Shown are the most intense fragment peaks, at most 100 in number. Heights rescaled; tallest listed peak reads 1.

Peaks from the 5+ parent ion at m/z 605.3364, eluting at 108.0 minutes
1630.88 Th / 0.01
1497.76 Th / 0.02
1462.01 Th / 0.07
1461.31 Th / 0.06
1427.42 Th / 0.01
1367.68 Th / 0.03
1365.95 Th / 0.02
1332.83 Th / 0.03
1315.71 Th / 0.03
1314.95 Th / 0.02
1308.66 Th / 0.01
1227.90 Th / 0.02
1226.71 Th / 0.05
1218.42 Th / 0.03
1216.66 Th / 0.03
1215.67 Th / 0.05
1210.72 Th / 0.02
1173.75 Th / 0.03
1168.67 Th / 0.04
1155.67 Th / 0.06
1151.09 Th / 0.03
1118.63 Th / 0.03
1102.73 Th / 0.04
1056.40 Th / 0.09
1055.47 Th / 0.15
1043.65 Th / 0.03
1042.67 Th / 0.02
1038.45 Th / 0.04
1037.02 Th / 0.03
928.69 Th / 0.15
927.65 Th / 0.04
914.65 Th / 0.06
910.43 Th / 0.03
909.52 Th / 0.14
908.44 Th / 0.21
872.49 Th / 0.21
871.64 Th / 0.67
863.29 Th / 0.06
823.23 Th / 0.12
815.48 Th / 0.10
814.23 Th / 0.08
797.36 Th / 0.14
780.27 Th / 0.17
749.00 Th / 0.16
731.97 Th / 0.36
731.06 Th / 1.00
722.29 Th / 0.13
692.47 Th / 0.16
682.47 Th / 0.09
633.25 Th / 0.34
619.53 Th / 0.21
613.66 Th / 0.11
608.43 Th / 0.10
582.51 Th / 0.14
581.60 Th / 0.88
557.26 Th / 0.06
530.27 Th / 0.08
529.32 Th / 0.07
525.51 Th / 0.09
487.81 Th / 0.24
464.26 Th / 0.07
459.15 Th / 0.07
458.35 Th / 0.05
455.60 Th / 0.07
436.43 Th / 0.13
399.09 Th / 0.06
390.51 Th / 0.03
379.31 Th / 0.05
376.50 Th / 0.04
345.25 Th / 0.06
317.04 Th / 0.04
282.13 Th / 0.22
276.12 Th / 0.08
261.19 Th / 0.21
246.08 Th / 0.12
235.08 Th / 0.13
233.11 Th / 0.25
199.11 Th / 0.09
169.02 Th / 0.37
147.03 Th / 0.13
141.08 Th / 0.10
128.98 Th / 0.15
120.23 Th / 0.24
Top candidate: KGSQECFQFILPALPHAIDLLRDAIVK, 99%
Cleavages seen: 18 of 26; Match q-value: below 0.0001; Protein: Gephyrin (Gphn, Q8BUV3); Residues: 149-175; Taxon: Mus musculus; Observed mass: 3021.646 Da
What each peak is: immonium F (120.23); y1 (147.03); b2-NH3 (169.02); y2 (246.08); b6++ (317.04); y8++ (464.26); y13+++ (487.81); y14+++ (525.51); b5 (530.27); y16+++ (581.60); b6 (633.25); y12++ (682.47); y13++ (731.06); b7 (780.27); y7-NH3 or y21+++ (797.36); y15++ (823.23); y16++ (871.64); b8 (908.44); b8 isotope (909.52); y8 (927.65); b9-NH3 (1038.45); y9 (1042.67); b9 (1055.47); b9 isotope (1056.40); y10 (1155.67); b10 (1168.67); y11 (1226.71); y11 isotope (1227.90); b24++ (1332.83)

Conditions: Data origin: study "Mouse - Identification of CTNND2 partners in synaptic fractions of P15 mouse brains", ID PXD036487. Biological source: Mus musculus. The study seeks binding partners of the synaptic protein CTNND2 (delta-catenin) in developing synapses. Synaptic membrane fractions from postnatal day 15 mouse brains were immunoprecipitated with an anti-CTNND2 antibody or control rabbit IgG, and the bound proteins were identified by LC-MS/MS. The digesting enzyme was trypsin. Measured on Orbitrap Fusion (HCD). Fragment masses are of low resolution, good to about 0.5 m/z.